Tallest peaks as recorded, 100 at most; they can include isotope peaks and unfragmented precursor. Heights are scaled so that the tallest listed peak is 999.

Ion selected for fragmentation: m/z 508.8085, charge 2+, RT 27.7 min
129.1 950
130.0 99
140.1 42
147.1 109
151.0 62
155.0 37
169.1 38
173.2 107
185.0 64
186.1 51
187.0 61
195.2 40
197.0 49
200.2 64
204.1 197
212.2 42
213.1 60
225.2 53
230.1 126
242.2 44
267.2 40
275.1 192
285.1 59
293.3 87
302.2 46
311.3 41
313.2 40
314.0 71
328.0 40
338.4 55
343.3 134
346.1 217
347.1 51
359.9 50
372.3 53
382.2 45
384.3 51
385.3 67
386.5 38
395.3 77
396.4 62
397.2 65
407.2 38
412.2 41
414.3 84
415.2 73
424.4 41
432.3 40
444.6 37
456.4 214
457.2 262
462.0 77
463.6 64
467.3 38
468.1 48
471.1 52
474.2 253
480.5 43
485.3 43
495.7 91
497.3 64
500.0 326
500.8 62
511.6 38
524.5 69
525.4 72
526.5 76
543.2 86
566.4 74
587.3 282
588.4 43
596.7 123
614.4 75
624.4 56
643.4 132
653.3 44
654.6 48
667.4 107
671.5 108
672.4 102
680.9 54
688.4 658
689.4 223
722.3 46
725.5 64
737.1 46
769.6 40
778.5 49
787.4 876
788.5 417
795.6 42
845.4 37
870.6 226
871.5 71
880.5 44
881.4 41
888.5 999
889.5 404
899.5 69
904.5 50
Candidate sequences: {"KTVTIQAAGK": "secure"}
Mods: none | Calculated mass: 1015.6026 Da | Matched intensity: 62% | Bond coverage: 9 of 9 | Observed mass: 1015.602 Da | Order taken from the database: none
Marked peaks:
- 129.1: y1-H2O
- 147.1: y1
- 204.1: y2
- 213.1: b2-NH3
- 230.1: b2
- 275.1: y3
- 346.1: y4
- 412.2: b4-H2O
- 457.2: y5-NH3
- 474.2: y5
- 500.0: prec-H2O++
- 525.4: b5-H2O
- 543.2: b5
- 587.3: y6
- 588.4: y6 isotope
- 643.4: a6
- 671.5: b6
- 688.4: y7
- 689.4: y7 isotope
- 725.5: b7-NH3
- 787.4: y8
- 788.5: y8 isotope
- 870.6: b9
- 888.5: y9
- 889.5: y9 isotope

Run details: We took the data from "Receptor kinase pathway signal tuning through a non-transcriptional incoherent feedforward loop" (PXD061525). The sample originates from Arabidopsis thaliana. Experimental condition: treatment: CLE45 peptide; material: roots; dose: 20 nM; time: 3 h treatment; extract: anti-GFP immunoprecipitate, gel lane 15-250 kDa. The enzyme used for digestion was trypsin. Analysis was carried out on Orbitrap Fusion. Expect fragment mass errors of up to 0.5 m/z.